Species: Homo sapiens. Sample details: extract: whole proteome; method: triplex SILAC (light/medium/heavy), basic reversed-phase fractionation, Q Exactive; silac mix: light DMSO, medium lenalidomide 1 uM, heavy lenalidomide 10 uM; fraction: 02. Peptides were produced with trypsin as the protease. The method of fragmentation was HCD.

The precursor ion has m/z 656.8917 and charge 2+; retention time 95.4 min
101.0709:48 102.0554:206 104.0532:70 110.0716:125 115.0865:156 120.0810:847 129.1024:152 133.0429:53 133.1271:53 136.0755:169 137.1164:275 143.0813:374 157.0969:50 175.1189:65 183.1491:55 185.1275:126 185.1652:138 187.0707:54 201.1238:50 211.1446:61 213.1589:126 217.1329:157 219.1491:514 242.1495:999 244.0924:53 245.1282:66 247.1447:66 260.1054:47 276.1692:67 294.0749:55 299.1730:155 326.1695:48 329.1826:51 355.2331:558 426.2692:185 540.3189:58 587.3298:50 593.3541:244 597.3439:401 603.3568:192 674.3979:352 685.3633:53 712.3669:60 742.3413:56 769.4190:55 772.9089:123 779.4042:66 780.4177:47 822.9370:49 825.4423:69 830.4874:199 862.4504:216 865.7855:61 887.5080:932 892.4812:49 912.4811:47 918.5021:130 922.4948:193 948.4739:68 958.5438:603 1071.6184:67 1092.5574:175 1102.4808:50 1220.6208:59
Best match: [+43.0058]-VVLAGGVAPALFR
How sure: 0.99
Other possibilities: none in contention
Formula: C61H101N17O15
Monoisotopic mass: 1311.7663 Da
Intensity explained: 56%
Cleavages seen: 8 of 12
Residues the ladder does not order: G6-V7, P9-F12
Fragment ions: 115.0865: a1; 120.0810: Imm-F; 129.1024: int GV-CO; 143.0813: b1; 157.0969: int GV; 175.1189: y1; 185.1275: int LA; 185.1652: int VL-CO; 213.1589: int VL; 242.1495: b2; 299.1730: int LAGG; 355.2331: b3; 426.2692: b4; 603.3568: y5; 674.3979: y6; 830.4874: y8; 887.5080: y9; 958.5438: y10